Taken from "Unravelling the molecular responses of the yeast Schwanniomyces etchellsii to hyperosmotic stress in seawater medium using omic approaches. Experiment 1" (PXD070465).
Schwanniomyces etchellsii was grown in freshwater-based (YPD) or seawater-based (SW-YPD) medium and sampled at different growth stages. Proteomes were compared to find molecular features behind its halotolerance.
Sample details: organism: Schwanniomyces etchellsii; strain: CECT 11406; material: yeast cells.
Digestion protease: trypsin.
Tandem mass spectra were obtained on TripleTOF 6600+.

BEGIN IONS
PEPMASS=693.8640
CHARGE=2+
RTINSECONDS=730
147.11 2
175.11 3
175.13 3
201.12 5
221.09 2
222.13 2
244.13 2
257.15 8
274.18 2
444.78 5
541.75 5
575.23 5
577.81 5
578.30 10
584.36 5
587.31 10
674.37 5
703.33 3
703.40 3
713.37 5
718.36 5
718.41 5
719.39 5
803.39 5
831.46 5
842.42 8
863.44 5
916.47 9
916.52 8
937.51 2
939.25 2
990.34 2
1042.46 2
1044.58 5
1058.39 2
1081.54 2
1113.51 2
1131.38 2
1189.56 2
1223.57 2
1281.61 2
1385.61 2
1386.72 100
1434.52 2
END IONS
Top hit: VDQKLEELGAER (90%)
Monoisotopic mass: 1385.7151 Da | Mass error: -1.2 ppm | Matched intensity: 18% | Bond coverage: 5 of 11 | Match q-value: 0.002 | Precursor neutral mass: 1385.713 Da
Marked peaks:
- y10-H2O²⁺, 577.81
- y10-NH3²⁺, 578.30
- b6, 713.37
- y7, 803.39
- b7, 842.42
- y8, 916.47
- b8-H2O, 937.51
- y9, 1044.58